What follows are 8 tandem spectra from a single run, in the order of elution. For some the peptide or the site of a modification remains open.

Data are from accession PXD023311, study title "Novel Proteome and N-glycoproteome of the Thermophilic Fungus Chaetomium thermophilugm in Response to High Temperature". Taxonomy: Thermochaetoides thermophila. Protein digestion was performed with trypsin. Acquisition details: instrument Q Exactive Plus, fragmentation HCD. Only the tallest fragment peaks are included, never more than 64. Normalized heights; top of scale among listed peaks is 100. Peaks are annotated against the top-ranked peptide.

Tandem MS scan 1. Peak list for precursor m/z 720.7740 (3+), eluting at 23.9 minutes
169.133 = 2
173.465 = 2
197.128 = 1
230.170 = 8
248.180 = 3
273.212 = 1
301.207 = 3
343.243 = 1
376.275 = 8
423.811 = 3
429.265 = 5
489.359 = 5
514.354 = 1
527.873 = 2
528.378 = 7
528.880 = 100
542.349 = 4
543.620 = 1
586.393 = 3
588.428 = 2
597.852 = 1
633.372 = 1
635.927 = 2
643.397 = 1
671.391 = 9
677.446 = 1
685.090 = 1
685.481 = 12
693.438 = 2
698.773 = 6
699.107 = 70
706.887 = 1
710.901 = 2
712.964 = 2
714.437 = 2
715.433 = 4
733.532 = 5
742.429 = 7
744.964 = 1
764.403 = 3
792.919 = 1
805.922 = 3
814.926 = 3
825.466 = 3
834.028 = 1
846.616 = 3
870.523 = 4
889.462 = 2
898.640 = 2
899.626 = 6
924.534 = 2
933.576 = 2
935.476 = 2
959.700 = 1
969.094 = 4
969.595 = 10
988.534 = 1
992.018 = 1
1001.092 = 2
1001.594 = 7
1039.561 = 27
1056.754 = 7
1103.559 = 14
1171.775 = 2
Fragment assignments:
y(1)+: 376.275
y(2)+: 733.532
y(3)+: 846.616
y(3)++: 423.811
y(4)+: 959.700
y(5)+: 1056.754
y(5)++: 528.880
y(6)+: 1171.775
y(6)++: 586.393
y(7)++: 635.927
y(9)++: 744.964
b(1)+: 301.207
b(2)+: 429.265
b(3)+: 542.349
b(4)+: 671.391
b(5)+: 742.429
b(6)+: 889.462
b(7)+: 988.534
b(8)+: 1103.559
y(9)-CH4SO++: 712.964
b(6)-CH4SO+: 825.466
b(7)-CH4SO+: 924.534
b(8)-CH4SO+: 1039.561
a(1)+: 273.212
a(3)+: 514.354
a(4)+: 643.397
precursor-CH4SO+++: 699.107
precursor-H2O+++: 714.437
tag ion: 230.170
Putative peptide: [TMT6plex]-AQLEAM[Oxidation]VDPLIK[TMT6plex]K[TMT6plex] at M+1
Confidence in the match: high, 99%
Other possibilities: n/a
PTMs: a TMT 6/10/11-plex tag on the N-terminus, oxidation on M6, a TMT 6/10/11-plex tag on K12 and a TMT 6/10/11-plex tag on K13 | From protein: Iron-sulfur cluster biogenesis chaperone, mitochondrial (CTHT_0033740, G0S5V3) | Protein positions: 337-349 | Residues the ladder does not order: none

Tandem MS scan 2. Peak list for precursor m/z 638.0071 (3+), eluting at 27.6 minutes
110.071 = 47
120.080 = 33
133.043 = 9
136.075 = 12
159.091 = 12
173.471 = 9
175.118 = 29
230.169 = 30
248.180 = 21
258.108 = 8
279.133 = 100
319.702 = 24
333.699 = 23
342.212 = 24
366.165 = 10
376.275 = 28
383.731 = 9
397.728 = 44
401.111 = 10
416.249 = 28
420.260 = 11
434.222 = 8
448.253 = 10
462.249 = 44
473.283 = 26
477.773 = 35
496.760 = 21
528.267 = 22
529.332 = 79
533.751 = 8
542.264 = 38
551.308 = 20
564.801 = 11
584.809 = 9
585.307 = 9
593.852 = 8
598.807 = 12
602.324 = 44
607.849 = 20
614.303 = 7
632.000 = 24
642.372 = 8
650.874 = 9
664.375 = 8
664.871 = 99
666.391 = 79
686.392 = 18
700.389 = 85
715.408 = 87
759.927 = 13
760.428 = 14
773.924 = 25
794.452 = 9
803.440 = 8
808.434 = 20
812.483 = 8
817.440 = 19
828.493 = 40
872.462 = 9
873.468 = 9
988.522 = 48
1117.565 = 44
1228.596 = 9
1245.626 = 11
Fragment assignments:
y(1)+: 175.118
y(4)+: 473.283
y(5)+: 602.324
y(6)+: 715.408
y(7)+: 828.493
y(8)+: 988.522
y(9)+: 1117.565
y(10)+: 1245.626
b(1)+: 416.249
b(2)+: 529.332
b(3)+: 666.391
b(3)++: 333.699
b(4)+: 794.452
b(4)++: 397.728
b(5)++: 462.249
b(6)++: 542.264
b(7)++: 598.807
y(3)-NH3+: 342.212
y(10)-NH3+: 1228.596
b(6)-NH3++: 533.751
precursor-NH3+++: 632.000
internal QE: 258.108
immonium H: 110.071
immonium C(cam): 133.043
immonium W: 159.091
tag ion: 230.169
Putative peptide: [TMT6plex]-WLHQEC[Carbamidomethyl]ILENALR at M+1
Confidence in the match: high, 99%
Other possibilities: n/a
PTMs: a TMT 6/10/11-plex tag on the N-terminus and carbamidomethylation on C6 | From protein: BAH domain-containing protein (CTHT_0057400, G0SCI9) | Protein positions: 263-275 | Residues the ladder does not order: N10-L12

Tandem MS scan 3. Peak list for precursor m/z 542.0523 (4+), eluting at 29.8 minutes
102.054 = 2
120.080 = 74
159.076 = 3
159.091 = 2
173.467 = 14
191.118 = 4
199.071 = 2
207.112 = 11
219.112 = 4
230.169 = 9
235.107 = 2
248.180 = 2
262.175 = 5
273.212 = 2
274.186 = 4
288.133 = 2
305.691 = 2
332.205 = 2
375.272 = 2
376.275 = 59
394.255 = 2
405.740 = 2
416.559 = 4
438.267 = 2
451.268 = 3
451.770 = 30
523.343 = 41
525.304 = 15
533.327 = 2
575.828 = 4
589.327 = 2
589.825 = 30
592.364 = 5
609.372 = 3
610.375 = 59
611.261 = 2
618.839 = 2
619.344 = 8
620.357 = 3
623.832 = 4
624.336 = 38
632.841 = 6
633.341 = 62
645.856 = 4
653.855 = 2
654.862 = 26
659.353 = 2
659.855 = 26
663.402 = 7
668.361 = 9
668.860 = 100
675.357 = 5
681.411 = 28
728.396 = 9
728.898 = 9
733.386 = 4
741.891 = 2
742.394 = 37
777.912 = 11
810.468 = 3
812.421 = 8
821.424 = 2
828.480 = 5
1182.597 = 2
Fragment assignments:
y(1)+: 376.275
y(2)+: 523.343
y(2)++: 262.175
y(3)+: 610.375
y(3)++: 305.691
y(4)+: 681.411
y(5)+: 828.480
b(3)++: 394.255
b(4)++: 451.770
b(5)++: 525.304
b(6)++: 589.825
b(7)++: 633.341
b(8)++: 668.860
b(9)++: 742.394
b(10)++: 777.912
b(11)++: 821.424
y(3)-H2O+: 592.364
y(4)-H2O+: 663.402
y(4)-H2O++: 332.205
y(5)-H2O+: 810.468
y(5)-H2O++: 405.740
b(7)-H2O++: 624.336
b(8)-H2O++: 659.855
b(9)-H2O++: 733.386
b(11)-H2O++: 812.421
a(1)+: 273.212
internal SA: 159.076
internal AF-CO: 191.118
internal SF-CO: 207.112
internal AF: 219.112
internal SF: 235.107
immonium E: 102.054
immonium F: 120.080
tag ion: 230.169
Putative peptide: [TMT6plex]-AK[TMT6plex]EDFESAFASFK[TMT6plex] at M+1
Confidence in the match: high, 99%
Other possibilities: n/a
PTMs: a TMT 6/10/11-plex tag on the N-terminus, a TMT 6/10/11-plex tag on K2 and a TMT 6/10/11-plex tag on K13 | From protein: Putative calcium ion binding protein (CTHT_0015240, G0S1Y0) | Protein positions: 894-906 | Residues the ladder does not order: A1-E3

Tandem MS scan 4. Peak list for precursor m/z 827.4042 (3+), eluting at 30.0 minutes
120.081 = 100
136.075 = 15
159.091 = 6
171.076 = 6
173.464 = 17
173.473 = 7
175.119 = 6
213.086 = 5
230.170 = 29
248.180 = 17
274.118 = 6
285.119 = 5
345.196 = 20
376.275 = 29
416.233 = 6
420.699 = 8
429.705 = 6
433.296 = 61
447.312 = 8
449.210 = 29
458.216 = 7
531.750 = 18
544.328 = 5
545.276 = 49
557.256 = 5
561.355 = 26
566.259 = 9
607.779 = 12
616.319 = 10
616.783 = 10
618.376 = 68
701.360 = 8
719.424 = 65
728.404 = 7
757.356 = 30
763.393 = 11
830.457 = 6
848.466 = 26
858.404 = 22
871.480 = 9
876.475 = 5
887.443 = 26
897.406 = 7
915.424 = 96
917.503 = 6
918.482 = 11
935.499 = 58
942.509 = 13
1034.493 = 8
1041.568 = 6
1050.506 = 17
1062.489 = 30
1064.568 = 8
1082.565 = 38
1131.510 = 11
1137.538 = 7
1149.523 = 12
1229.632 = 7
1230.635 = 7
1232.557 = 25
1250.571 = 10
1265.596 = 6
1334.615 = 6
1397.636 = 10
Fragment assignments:
y(1)+: 376.275
y(2)+: 433.296
y(3)+: 561.355
y(4)+: 618.376
y(5)+: 719.424
y(6)+: 848.466
y(7)+: 935.499
y(8)+: 1082.565
y(9)+: 1229.632
b(1)+: 345.196
b(2)+: 416.233
b(3)+: 545.276
b(5)+: 757.356
b(6)+: 858.404
b(7)+: 915.424
b(8)+: 1062.489
b(9)+: 1149.523
b(10)+: 1250.571
b(11)+: 1397.636
y(3)-NH3+: 544.328
y(6)-H2O+: 830.457
b(7)-H2O+: 897.406
b(9)-H2O+: 1131.510
b(10)-H2O+: 1232.557
a(8)+: 1034.493
internal PD: 213.086
immonium F: 120.081
tag ion: 230.170
y(9)+ iso1: 1230.635
Putative peptide: [TMT6plex]-N[Deamidated]AEPDTGFSTFFSETGQGK[TMT6plex] at M+1
Confidence in the match: fairly high, 90%
Other possibilities: n/a
PTMs: a TMT 6/10/11-plex tag on the N-terminus, deamidation on N1 and a TMT 6/10/11-plex tag on K19 | From protein: Tubulin alpha chain (CTHT_0015250, G0S1Y1) | Protein positions: 42-60 | Residues the ladder does not order: P4-D5

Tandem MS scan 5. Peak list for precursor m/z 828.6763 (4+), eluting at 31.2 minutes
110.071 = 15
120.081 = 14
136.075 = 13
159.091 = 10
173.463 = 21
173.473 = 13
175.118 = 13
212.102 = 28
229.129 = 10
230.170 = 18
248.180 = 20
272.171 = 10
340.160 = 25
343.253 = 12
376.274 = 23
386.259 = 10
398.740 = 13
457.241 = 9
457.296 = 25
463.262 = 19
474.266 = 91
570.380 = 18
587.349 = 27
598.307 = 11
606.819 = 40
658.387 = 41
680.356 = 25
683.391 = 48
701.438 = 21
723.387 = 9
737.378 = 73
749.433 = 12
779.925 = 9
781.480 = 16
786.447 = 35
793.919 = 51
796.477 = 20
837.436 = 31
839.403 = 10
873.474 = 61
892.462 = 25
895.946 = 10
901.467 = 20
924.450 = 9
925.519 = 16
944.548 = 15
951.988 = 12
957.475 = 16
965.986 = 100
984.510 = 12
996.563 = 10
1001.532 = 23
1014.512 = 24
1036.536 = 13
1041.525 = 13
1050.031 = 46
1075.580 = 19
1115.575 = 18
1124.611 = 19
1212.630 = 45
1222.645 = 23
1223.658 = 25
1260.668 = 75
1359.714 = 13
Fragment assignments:
y(1)+: 175.118
y(4)+: 474.266
y(5)+: 587.349
y(6)+: 658.387
y(7)+: 786.447
y(8)+: 873.474
y(9)+: 1001.532
y(10)+: 1115.575
y(11)+: 1212.630
y(11)++: 606.819
b(1)+: 343.253
b(2)+: 457.296
b(5)+: 781.480
b(7)+: 1075.580
b(8)+: 1222.645
b(9)+: 1359.714
b(9)++: 680.356
b(10)++: 737.378
b(11)++: 793.919
b(12)++: 837.436
b(13)++: 901.467
b(14)++: 965.986
b(15)++: 1014.512
b(16)++: 1050.031
y(4)-NH3+: 457.241
y(9)-NH3+: 984.510
y(11)-NH3++: 598.307
b(13)-H2O++: 892.462
b(14)-NH3++: 957.475
b(16)-NH3++: 1041.525
internal NP: 212.102
internal PNQ: 340.160
immonium H: 110.071
immonium F: 120.081
immonium Y: 136.075
tag ion: 230.170
b(8)+ iso1: 1223.658
Putative peptide: [TMT6plex]-LNPLNYMFHNISQEPAPNQSQALPTTR at M+1
Confidence in the match: high, 98%
Other possibilities: n/a
PTMs: a TMT 6/10/11-plex tag on the N-terminus | From protein: Holocytochrome c-type synthase (CTHT_0046440, G0S9M6) | Protein positions: 97-123 | Residues the ladder does not order: P3-N5, Y6-M7, P24-T26

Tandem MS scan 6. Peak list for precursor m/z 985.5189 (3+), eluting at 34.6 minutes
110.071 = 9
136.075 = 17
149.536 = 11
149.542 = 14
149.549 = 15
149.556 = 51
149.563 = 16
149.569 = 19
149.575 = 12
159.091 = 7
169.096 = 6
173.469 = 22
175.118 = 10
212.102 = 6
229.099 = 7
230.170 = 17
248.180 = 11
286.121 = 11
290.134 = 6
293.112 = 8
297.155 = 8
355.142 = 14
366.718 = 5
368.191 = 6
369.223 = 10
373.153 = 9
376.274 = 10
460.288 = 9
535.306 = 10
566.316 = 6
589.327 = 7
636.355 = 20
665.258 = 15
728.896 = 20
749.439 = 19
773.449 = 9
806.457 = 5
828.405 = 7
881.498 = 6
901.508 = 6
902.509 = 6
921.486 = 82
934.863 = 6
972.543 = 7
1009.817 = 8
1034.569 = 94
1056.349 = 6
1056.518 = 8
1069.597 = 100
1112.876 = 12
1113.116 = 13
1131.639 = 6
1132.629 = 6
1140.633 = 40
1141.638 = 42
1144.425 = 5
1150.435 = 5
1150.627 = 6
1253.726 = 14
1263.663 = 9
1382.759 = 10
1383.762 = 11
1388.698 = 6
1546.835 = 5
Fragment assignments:
y(1)+: 175.118
y(4)+: 460.288
y(5)+: 589.327
y(7)+: 773.449
y(8)+: 901.508
y(9)+: 972.543
y(10)+: 1069.597
y(11)+: 1140.633
y(12)+: 1253.726
y(13)+: 1382.759
b(3)+: 535.306
b(4)+: 636.355
b(5)+: 749.439
b(6)+: 806.457
b(7)+: 921.486
b(8)+: 1034.569
b(12)-H2O+: 1388.698
internal AP: 169.096
internal PM: 229.099
internal PMG: 286.121
internal YE: 293.112
internal PAQ: 297.155
internal APAQ: 368.191
internal PMGS: 373.153
internal PMGSYE: 665.258
immonium Y: 136.075
tag ion: 230.170
y(8)+ iso1: 902.509
y(11)+ iso1: 1141.638
y(13)+ iso1: 1383.762
Putative peptide: [TMT6plex]-SAFTIGDLPMGSYEIAPAQALETAIR at M+3
Confidence in the match: high, 99%
Other possibilities: n/a
PTMs: a TMT 6/10/11-plex tag on the N-terminus | From protein: 3-methyl-2-oxobutanoate hydroxymethyltransferase (CTHT_0040620, G0SA12) | Protein positions: 58-83 | Residues the ladder does not order: S1-F3, P9-Y13, A20-L21, T23-I25

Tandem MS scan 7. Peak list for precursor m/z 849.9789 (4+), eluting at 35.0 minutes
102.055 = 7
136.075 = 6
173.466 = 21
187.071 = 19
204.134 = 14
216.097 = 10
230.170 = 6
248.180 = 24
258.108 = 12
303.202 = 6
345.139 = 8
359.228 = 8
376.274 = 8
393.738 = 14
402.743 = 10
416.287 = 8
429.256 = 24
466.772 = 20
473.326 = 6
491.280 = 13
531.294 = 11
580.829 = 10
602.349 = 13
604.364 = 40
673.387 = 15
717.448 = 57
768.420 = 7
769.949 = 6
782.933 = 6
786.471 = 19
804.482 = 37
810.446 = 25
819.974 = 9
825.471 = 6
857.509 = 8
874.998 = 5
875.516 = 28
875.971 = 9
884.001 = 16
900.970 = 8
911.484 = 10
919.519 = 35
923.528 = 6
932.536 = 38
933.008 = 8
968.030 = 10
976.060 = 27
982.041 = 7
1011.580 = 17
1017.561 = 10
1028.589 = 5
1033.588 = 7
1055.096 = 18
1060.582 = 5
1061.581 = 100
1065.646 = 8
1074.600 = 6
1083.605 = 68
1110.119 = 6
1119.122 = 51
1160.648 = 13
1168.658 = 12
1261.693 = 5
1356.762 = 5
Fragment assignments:
y(1)+: 376.274
y(13)++: 819.974
y(14)++: 884.001
y(15)++: 919.519
y(16)++: 976.060
y(17)++: 1011.580
y(18)++: 1055.096
y(19)++: 1083.605
y(20)++: 1119.122
y(21)++: 1168.658
y(23)++: 1261.693
b(2)+: 491.280
b(3)+: 604.364
b(4)+: 717.448
b(5)+: 804.482
b(6)+: 875.516
b(7)+: 932.536
b(8)+: 1061.581
b(9)+: 1160.648
y(14)-H2O++: 874.998
y(19)-H2O++: 1074.600
y(20)-H2O++: 1110.119
b(5)-H2O+: 786.471
b(6)-H2O+: 857.509
a(8)+: 1033.588
internal GE: 187.071
internal SQ: 216.097
internal AGE: 258.108
internal SAGE: 345.139
immonium E: 102.055
tag ion: 230.170
Putative peptide: [TMT6plex]-FNLLSAGEVAGSALAQTGSQLIH[Carbamidomethyl]AGELVK[TMT6plex]
Confidence in the match: low, 50%
Other possibilities: [TMT6plex]-FNLLSAGEVAGSALAQTGSQLIHAGE[Carbamidomethyl]LVK[TMT6plex], very low, 10%
Same sequence; the site is what is uncertain.

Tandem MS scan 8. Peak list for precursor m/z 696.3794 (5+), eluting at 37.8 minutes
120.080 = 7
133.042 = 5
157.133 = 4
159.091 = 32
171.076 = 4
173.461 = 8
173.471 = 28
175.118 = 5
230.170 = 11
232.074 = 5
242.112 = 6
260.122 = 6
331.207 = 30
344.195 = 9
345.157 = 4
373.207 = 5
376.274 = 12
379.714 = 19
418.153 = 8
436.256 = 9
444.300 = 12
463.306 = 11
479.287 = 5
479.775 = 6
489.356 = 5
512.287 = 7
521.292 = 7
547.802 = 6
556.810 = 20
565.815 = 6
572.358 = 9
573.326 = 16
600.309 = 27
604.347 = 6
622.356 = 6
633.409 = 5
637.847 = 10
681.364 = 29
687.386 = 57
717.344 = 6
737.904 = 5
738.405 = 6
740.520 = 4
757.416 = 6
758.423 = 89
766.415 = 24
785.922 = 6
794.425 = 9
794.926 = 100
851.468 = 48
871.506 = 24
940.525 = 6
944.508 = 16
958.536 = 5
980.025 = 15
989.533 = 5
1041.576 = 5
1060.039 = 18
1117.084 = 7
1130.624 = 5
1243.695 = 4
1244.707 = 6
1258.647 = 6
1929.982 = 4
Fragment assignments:
y(1)+: 175.118
y(3)+: 331.207
y(6)+: 600.309
y(7)++: 479.287
y(9)++: 573.326
y(10)++: 637.847
y(11)++: 681.364
y(12)++: 737.904
y(13)++: 766.415
y(14)++: 794.926
y(15)++: 851.468
y(16)++: 944.508
y(17)++: 980.025
y(18)++: 1060.039
b(2)+: 444.300
b(3)+: 572.358
b(4)+: 687.386
b(5)+: 758.423
b(6)+: 871.506
b(7)+: 958.536
b(9)+: 1130.624
b(10)+: 1243.695
y(8)-NH3++: 521.292
y(13)-H2O++: 757.416
y(14)-H2O++: 785.922
b(7)-H2O+: 940.525
b(8)-H2O+: 1041.576
internal C[Carbamidomethyl]A: 232.074
internal STA-H2O: 242.112
internal STA: 260.122
internal LC[Carbamidomethyl]A: 345.157
internal AIST: 373.207
internal C[Carbamidomethyl]AW: 418.153
immonium C(cam): 133.042
immonium W: 159.091
tag ion: 230.170
y(12)++ iso1: 738.405
b(10)+ iso1: 1244.707
Putative peptide: [TMT6plex]-TLQDAISTALLC[Carbamidomethyl]AWLGGLSESTK[TMT6plex]PGDVGR at M+3
Confidence in the match: high, 99%
Other possibilities: n/a
PTMs: a TMT 6/10/11-plex tag on the N-terminus, carbamidomethylation on C12 and a TMT 6/10/11-plex tag on K23 | From protein: Putative sequence-specific DNA binding protein (CTHT_0052830, G0SDS6) | Protein positions: 96-124 | Residues the ladder does not order: T1-L2, T8-A9, S21-T22, P24-D26, V27-G28